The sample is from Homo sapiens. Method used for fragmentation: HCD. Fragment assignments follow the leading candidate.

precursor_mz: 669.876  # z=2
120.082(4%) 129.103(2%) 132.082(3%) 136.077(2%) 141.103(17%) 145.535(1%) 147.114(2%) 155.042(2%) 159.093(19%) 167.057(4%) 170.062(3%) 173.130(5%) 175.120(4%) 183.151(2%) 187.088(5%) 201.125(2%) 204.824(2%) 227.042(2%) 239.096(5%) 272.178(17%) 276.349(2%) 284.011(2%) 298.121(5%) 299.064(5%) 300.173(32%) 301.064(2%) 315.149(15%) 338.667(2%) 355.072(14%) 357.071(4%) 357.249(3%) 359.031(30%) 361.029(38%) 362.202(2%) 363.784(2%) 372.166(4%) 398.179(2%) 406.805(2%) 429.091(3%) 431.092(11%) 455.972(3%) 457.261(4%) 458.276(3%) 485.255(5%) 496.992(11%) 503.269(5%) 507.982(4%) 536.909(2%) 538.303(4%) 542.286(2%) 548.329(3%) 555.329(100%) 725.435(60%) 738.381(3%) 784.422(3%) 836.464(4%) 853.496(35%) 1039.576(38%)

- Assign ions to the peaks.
  y1: 175.120
y4: 458.276
y5: 555.329
y7: 725.435
y8: 853.496
y9: 1039.576
b2: 300.173
b6: 784.422
y5-NH3: 538.303
y8-NH3: 836.464
a2: 272.178
internal-WQ: 315.149
internal-WQGI: 485.255
Imm-W: 159.093

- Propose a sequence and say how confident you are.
  - LWWQGIPPSVR 90%
- LWWQGLPPSVR 10%
Mass alone cannot separate the I and L versions.

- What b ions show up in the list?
  b2 and b6.